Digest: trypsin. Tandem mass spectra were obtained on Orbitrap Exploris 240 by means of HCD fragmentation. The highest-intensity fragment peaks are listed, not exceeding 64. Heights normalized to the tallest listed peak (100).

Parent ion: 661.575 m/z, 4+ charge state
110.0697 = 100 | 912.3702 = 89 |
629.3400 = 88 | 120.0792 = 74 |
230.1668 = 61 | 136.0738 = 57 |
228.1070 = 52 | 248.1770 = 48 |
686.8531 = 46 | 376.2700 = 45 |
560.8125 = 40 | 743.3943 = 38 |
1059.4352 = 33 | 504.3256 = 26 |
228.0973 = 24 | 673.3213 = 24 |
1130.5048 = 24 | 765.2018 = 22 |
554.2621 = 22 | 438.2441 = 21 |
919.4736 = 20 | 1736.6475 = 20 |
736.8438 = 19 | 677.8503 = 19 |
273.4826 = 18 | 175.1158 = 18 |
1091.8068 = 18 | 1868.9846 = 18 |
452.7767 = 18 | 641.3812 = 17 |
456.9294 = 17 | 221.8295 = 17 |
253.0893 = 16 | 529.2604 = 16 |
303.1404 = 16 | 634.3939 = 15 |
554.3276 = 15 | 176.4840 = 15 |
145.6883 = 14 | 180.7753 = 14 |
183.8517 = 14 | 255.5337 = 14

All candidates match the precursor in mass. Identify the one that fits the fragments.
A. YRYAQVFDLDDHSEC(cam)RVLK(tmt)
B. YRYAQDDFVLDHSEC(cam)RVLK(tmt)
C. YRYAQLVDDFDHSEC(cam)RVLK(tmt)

Best fit: B

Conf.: confident, 99%
Peak identities: H immonium (110.0697); F immonium (120.0792); Y immonium (136.0738); tag ion (230.1668); int. DH (253.0893); b2-NH3 (303.1404); y1 (376.2700); y5^2+ (452.7767); b4 (554.2621); y7^2+ (560.8125); y8^2+ (629.3400); y9-H2O^2+ (677.8503); y9^2+ (686.8531); y10^2+ (743.3943); b7 (912.3702); b8 (1059.4352)